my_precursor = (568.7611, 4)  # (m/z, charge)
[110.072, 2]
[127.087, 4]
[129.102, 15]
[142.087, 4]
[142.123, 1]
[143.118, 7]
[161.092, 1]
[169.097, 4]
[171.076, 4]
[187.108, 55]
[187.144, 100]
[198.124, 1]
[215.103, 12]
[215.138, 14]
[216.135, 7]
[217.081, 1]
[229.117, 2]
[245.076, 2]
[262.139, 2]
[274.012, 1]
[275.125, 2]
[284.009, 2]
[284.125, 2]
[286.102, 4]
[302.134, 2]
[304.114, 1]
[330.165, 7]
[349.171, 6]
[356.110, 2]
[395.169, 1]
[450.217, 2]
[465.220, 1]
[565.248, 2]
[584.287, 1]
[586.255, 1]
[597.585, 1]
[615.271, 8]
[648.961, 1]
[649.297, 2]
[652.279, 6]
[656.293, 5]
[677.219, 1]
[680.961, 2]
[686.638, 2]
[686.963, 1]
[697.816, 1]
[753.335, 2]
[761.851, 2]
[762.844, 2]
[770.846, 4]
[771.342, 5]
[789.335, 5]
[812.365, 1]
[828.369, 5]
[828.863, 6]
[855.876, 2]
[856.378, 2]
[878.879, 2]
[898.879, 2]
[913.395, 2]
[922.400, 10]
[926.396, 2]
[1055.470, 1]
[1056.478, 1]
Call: TLDVSTDEEDKIHHSSESKD
Posterior probability: 99%
Lower-ranked matches: n/a
Modified residues: none
Formula: C92H146N26O41
Bond coverage: 13 of 19
Protein's organism: Homo sapiens
Assigned peaks:
[110.072, 2] "imm H"
[127.087, 4] "none"
[129.102, 15] "none"
[142.087, 4] "none"
[142.123, 1] "none"
[143.118, 7] "none"
[161.092, 1] "none"
[169.097, 4] "VS-H2O internal"
[171.076, 4] "none"
[187.108, 55] "VS internal"
[187.144, 100] "a2"
[198.124, 1] "SK-H2O internal"
[215.103, 12] "DV internal"
[215.138, 14] "b2"
[216.135, 7] "SK internal"
[217.081, 1] "TD internal"
[229.117, 2] "LD internal"
[245.076, 2] "DE internal"
[262.139, 2] "y2"
[274.012, 1] "none"
[275.125, 2] "HH internal"
[284.009, 2] "none"
[284.125, 2] "DVS-H2O internal"
[286.102, 4] "STD-H2O internal"
[302.134, 2] "DVS internal"
[304.114, 1] "STD internal"
[330.165, 7] "b3"
[349.171, 6] "y3"
[356.110, 2] "none"
[395.169, 1] "y7^2+"
[450.217, 2] "none"
[465.220, 1] "none"
[565.248, 2] "y5"
[584.287, 1] "y10^2+"
[586.255, 1] "y15^3+"
[597.585, 1] "none"
[615.271, 8] "y16^3+"
[648.961, 1] "none"
[649.297, 2] "none"
[652.279, 6] "y6"
[656.293, 5] "none"
[677.219, 1] "none"
[680.961, 2] "none"
[686.638, 2] "y18^3+"
[686.963, 1] "none"
[697.816, 1] "y12-NH3^2+"
[753.335, 2] "none"
[761.851, 2] "y13-H2O^2+"
[762.844, 2] "none"
[770.846, 4] "y13^2+"
[771.342, 5] "y13^2+ 13C"
[789.335, 5] "y7"
[812.365, 1] "none"
[828.369, 5] "y14^2+"
[828.863, 6] "none"
[855.876, 2] "none"
[856.378, 2] "none"
[878.879, 2] "y15^2+"
[898.879, 2] "none"
[913.395, 2] "y16-H2O^2+"
[922.400, 10] "y16^2+"
[926.396, 2] "y8"
[1055.470, 1] "none"
[1056.478, 1] "none"

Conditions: Sample organism: Homo sapiens. Ions fragmented via HCD.